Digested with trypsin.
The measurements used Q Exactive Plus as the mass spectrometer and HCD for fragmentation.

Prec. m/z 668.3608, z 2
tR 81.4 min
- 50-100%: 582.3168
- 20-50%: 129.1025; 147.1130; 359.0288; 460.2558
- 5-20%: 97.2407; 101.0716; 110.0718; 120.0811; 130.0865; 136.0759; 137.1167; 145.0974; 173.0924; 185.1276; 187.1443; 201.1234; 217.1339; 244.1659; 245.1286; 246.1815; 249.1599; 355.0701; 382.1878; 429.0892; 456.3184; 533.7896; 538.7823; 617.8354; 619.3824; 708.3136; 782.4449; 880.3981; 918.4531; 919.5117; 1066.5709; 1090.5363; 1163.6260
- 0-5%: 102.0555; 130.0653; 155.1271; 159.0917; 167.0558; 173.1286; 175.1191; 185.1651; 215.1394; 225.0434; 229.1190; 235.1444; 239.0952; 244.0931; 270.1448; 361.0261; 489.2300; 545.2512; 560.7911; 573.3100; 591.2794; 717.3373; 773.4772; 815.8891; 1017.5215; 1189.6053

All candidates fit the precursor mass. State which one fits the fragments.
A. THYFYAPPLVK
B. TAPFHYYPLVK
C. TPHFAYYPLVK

B - TAPFHYYPLVK. The b and y ion matches total 8 for A, 19 for B and 11 for C.

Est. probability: 99%
Ion assignments: 147.1130: y1 | 246.1815: y2 | 456.3184: y4 | 619.3824: y5 | 782.4449: y6 | 919.5117: y7 | 460.2558: y7++ | 1066.5709: y8 | 533.7896: y8++ | 1163.6260: y9 | 582.3168: y9++ | 617.8354: y10++ | 173.0924: b2 | 270.1448: b3 | 717.3373: b6 | 880.3981: b7 | 489.2300: b8++ | 1090.5363: b9 | 1189.6053: b10 | 129.1025: y1-H2O | 130.0865: y1-NH3 | 145.0974: a2 | 217.1339: int. PF-CO | 245.1286: int. PF | 382.1878: int. PFH | 545.2512: int. PFHY | 708.3136: int. PFHYY | 110.0718: H immonium | 120.0811: F immonium | 136.0759: Y immonium